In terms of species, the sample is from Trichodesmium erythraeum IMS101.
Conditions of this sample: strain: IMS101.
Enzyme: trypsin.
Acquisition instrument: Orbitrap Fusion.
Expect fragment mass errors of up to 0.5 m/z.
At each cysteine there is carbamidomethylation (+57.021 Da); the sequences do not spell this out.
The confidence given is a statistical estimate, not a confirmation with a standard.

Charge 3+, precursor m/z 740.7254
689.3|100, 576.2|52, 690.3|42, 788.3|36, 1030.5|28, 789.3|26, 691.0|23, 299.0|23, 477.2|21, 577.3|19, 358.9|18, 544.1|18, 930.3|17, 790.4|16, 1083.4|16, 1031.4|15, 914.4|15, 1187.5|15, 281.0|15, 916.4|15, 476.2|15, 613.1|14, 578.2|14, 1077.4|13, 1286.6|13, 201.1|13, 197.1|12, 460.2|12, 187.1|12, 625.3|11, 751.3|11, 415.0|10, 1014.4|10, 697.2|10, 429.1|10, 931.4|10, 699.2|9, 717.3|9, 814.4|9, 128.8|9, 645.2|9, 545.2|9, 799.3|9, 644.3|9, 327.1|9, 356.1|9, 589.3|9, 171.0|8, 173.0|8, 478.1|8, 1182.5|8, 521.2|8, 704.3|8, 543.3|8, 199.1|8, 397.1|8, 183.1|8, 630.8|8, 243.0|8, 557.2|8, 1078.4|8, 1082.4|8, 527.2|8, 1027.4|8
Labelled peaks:
477.2  y4+
576.2  y5+ +V
689.3  y6+ +I
788.3  y7+ +V
916.4  y8+ +Q
1030.5  y9+ +N
544.1  b5+
930.3  b9+
1077.4  b10+ +F
527.2  b5-NH3+
625.3  b6-H2O+
1014.4  b19-H2O++
478.1  y4+ M+1
577.3  y5+ M+1
690.3  y6+ M+1
931.4  b9+ M+1
1031.4  y9+ M+1
1078.4  b10+ M+1
Peptide: DKSNVVTGEFLNQVIVNTSR [0.99]
Modified residues: none | Calculated monoisotopic mass: 2219.1546 Da | Explained intensity: 45% | Bond coverage: 9 of 19 | Protein: Short-chain dehydrogenase/reductase SDR (Tery_1795, Q114M0) | Location: 223-242 | Residues the ladder does not order: D1-V5, V6-E9, N17-R20